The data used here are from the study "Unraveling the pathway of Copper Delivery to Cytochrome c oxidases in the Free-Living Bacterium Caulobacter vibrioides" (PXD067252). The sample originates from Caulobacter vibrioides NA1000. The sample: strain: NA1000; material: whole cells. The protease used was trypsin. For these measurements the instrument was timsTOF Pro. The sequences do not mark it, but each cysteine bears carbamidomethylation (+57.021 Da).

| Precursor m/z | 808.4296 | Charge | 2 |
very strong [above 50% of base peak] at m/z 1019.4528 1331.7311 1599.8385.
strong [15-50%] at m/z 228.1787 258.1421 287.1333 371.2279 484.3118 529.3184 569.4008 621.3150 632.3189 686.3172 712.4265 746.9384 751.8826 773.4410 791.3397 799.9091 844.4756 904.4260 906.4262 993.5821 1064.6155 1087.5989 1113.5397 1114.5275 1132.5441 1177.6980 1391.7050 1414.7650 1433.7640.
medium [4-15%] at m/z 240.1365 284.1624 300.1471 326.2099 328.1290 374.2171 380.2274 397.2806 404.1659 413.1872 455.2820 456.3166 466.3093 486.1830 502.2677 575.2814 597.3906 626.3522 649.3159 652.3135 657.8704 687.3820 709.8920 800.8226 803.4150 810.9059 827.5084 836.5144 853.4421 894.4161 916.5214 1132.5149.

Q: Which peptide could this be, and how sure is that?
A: LLSGIIDLCEAGQAR
Match confidence: very strong
Not ruled out: none

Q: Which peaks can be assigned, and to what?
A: {"LSG internal": 258.14, "b4": 371.23, "y3": 374.22, "IIDL internal": 455.28, "a5": 456.32, "b5-H2O": 466.31, "b5": 484.31, "y5": 502.27, "a6": 569.40, "b6": 597.39, "b7": 712.43, "y14++": 751.88, "y7": 791.34, "precursor-NH3++": 799.91, "y8": 904.43, "y9": 1019.45, "y10-H2O": 1114.53, "y10": 1132.54}
Probable co-eluting peptide: ANTPFTAAADIDLAVK (2+, m/z 809.43): b3 287.13, y7 773.44, y8 844.48, y11 1087.60